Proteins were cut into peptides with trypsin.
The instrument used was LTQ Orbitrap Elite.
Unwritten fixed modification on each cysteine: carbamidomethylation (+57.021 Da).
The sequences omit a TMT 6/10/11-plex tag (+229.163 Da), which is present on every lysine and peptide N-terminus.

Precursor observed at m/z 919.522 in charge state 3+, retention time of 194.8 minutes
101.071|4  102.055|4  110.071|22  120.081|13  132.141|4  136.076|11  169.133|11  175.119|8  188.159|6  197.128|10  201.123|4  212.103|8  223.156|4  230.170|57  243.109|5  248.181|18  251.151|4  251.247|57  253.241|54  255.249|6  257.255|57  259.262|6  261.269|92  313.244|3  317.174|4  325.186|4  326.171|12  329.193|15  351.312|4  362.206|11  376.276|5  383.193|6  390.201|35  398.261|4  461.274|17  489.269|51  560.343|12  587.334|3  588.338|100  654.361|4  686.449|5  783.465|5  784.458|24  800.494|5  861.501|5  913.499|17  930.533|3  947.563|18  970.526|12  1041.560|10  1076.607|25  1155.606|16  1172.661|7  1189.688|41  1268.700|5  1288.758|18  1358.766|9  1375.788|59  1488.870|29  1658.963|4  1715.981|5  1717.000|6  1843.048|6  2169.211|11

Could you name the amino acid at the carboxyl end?
Arginine, R.

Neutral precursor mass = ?
M = (m/z − 1.00728) × 3 = 2755.544 Da.

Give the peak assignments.
175.119,y1 +R
329.193,y3 +PG
686.449,y4 +K
800.494,y5 +N
947.563,y6 +F
1076.607,y7 +E
1189.688,y8 +L
1288.758,y9 +V
1375.788,y10 +S
1488.870,y11 +L
2169.211,y19
390.201,b1 +C
489.269,b2 +V
588.338,b3 +V
784.458,b5 +PV
913.499,b6 +E
970.526,b7 +G
1041.560,b8 +A
1155.606,b10 +GG
783.465,y5-NH3
930.533,y6-NH3
1172.661,y8-NH3
1358.766,y10-NH3
362.206,a1
461.274,a2
560.343,a3
169.133,internal-VP-CO
197.128,internal-VP
201.123,internal-LS
243.109,internal-GAGG
326.171,internal-PVE
383.193,internal-PVEG
102.055,imm(E)
120.081,imm(F)
230.170,intact tag

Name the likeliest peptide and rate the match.
CVVPVEGAGGLLSVLEFNKPGR (confidence 99%)

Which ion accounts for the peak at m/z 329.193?
The ion observed at m/z 329.193 is y3. It represents the last 3 residues (PGR), charge 1+.